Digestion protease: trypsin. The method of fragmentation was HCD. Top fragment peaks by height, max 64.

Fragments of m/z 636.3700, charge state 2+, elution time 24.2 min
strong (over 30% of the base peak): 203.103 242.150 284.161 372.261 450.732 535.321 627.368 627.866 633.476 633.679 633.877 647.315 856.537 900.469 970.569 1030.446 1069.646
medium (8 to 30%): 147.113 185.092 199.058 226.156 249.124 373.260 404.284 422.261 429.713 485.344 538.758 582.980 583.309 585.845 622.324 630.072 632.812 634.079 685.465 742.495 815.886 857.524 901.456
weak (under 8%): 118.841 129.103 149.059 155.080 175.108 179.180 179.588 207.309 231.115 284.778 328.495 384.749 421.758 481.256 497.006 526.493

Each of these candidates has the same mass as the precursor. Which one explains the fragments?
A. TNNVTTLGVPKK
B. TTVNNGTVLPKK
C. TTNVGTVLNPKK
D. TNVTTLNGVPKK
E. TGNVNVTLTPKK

Answer B: TTVNNGTVLPKK.

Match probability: 99%
Interpreted peaks:
| m/z | ion |
|---|---|
| 372.261 | y3+ |
| 535.321 | y10++ |
| 970.569 | y9+ |
| 627.866 | parent-NH3++ |
| 627.368 | parent-H2O++ |
| 856.537 | y8+ |
| 203.103 | b2+ |
| 900.469 | b9+ |
| 1069.646 | y10+ |
| 284.161 | b3-H2O+ |
| 485.344 | y4+ |
| 585.845 | y11++ |
| 226.156 | internal PK |
| 742.495 | y7+ |
| 185.092 | b2-H2O+ |
| 147.113 | y1+ |
| 685.465 | y6+ |
| 175.108 | a2+ |
| 129.103 | y1-H2O+ |